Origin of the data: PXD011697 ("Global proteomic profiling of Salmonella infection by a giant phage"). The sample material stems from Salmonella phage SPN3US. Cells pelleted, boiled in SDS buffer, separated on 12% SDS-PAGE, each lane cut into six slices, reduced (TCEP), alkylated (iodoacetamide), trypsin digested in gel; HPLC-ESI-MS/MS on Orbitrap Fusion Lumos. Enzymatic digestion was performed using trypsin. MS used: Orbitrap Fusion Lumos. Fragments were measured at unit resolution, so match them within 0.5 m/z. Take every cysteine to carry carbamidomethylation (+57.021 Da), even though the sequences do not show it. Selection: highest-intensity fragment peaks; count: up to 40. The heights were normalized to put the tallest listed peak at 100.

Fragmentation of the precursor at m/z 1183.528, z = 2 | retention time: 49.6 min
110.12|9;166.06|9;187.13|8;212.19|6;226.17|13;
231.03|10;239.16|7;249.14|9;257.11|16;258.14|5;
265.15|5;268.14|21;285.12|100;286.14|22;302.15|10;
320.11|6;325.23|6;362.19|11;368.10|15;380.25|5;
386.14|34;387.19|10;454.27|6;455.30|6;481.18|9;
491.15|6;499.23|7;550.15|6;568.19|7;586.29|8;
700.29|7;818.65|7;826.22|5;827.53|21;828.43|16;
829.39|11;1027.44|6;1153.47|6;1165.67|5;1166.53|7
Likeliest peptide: FHTLSGGKPQVEGAEDYTEADD 90%
PTMs: none | Formula: C101H148N26O40 | Theoretical neutral mass: 2365.0346 Da | Matched intensity: 63% | Cleavages seen: 9 of 21 | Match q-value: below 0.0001 | Residues whose order the peaks leave open: F1-H2, K8-D16, T18-E19
Assignments: 110.12 (H immonium), 231.03 (y2-H2O), 249.14 (y2), 257.11 (a2), 268.14 (b2-NH3), 285.12 (b2), 302.15 (y3-H2O), 320.11 (y3), 368.10 (b3-H2O), 386.14 (b3), 387.19 (b3 iso1), 481.18 (b4-H2O), 499.23 (b4), 550.15 (y5), 568.19 (b5-H2O), 586.29 (b5), 700.29 (b7), 827.53 (b16^2)